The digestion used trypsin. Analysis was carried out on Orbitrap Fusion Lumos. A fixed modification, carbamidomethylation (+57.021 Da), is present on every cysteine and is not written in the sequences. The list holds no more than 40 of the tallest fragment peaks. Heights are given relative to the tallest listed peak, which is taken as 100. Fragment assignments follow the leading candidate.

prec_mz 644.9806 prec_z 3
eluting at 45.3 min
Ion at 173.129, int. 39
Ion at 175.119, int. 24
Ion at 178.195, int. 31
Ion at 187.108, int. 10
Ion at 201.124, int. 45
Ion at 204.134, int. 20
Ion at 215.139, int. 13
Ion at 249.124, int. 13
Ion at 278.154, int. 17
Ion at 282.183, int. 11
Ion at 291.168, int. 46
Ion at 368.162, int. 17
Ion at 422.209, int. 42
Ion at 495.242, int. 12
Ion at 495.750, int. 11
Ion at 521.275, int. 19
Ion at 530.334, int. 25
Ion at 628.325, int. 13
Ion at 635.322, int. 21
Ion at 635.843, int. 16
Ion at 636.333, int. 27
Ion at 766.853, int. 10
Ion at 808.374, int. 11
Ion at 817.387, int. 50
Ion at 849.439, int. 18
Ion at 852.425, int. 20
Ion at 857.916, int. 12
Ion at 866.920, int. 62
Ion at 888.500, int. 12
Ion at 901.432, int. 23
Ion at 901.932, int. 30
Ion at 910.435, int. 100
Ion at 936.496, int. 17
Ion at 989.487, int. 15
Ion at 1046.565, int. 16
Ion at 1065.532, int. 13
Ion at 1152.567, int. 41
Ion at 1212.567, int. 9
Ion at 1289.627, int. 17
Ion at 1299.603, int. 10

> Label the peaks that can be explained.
[(204.134, "y2 +GK"), (291.168, "y3 +S"), (422.209, "y4 +M"), (521.275, "y5 +V"), (635.322, "y6 +N"), (849.439, "y8 +TL"), (936.496, "y9 +S"), (1065.532, "y10 +E"), (1152.567, "y11 +S"), (1289.627, "y12 +H"), (766.853, "y14++ +NE"), (817.387, "y15++ +T"), (866.920, "y16++ +V"), (910.435, "y17++ +S"), (201.124, "b2 +IS"), (187.108, "y2-NH3"), (808.374, "y15-H2O++"), (857.916, "y16-H2O++"), (901.432, "y17-H2O++"), (901.932, "y17-NH3++"), (282.183, "b3-H2O"), (173.129, "a2"), (215.139, "internal TL")]

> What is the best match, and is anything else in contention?
ISVTNEHSESTLNVMSGK
ID confidence: confident, 99%

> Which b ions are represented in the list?
b2.

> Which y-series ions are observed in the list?
y2, y3, y4, y5, y6, y8, y9, y10, y11, y12, y14, y15, y16 and y17.

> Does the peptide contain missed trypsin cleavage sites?
It has none.

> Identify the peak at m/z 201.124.
m/z 201.124 is labelled b2, which refers to the first 2 residues (IS), charge 1+.